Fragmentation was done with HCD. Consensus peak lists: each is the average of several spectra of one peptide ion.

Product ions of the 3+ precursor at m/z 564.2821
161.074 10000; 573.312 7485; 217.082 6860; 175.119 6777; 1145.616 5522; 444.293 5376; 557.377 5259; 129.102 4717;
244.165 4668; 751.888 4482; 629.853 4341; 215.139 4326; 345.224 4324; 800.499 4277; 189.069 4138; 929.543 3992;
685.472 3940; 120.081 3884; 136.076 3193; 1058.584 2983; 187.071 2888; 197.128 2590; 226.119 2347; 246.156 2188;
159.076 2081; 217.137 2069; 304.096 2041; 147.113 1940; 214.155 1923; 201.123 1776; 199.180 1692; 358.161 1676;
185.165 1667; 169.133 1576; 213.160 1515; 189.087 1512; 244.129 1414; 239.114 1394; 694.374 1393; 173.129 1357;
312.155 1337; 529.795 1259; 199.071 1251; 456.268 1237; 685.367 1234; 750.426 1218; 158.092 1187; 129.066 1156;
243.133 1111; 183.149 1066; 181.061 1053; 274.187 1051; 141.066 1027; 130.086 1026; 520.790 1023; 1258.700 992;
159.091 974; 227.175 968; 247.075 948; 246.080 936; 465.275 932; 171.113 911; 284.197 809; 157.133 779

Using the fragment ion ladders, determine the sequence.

Precursor at m/z 564.2821 and 3+, hence neutral mass 1689.824 Da.

Series: y; read from: C-terminus; start: water plus a proton (19.018):
y1 175.119: +156.101 = R
y2 246.156: +71.037 = A
y3 345.224: +99.068 = V
y4 444.293: +99.069 = V
y5 557.377: +113.084 = L/I
y6 685.472: +128.095 = K
y7 800.499: +115.027 = D
y8 929.543: +129.044 = E
y9 1058.584: +129.041 = E
y10 1145.616: +87.032 = S
y11 1258.700: +113.084 = L/I
From the last y ion to the intact peptide (MH+): 432.13 = a gap, left open

b series, N-terminal residue first, counted from a proton (1.007):
b2 189.069: +188.062 = tentatively G + M, or S + T, order unknown
b3 304.096: +115.027 = D

Across the two ladders, b 304.096 to the complement of y 1258.700: 129.04 = E

These steps get as far as [gap 188.062]DELSEEDKLVVAR, leaving the gaps open. L is written for L/I.

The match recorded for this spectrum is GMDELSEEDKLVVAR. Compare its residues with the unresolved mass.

188.062: GM, 188.062 by calculation
Whole peptide: calculated 1689.824 Da, measured 1689.824.

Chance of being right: 99%
Ion assignments: 158.09 is y1-NH3; 161.07 is a2; 171.11 is internal VA; 173.13 is internal LS-CO; 175.12 is y1; 185.17 is internal LV-CO; 189.07 is b2; 189.09 is internal SE-CO; 199.07 is internal SE-H2O; 201.12 is internal LS; 213.16 is internal LV; 215.14 is internal EL-CO; 217.08 is internal SE; 243.13 is internal EL; 244.13 is internal DK; 246.16 is y2; 247.08 is internal MD; 304.10 is b3; 345.22 is y3; 358.16 is internal DEL; 444.29 is y4; 456.27 is y8-H2O++; 465.28 is y8++; 520.79 is y9-H2O++; 529.80 is y9++; 557.38 is y5; 573.31 is y10++; 629.85 is y11++; 685.37 is y12-H2O++; 685.47 is y6; 694.37 is y12++; 751.89 is y13++; 800.50 is y7; 929.54 is y8; 1058.58 is y9; 1145.62 is y10; 1258.70 is y11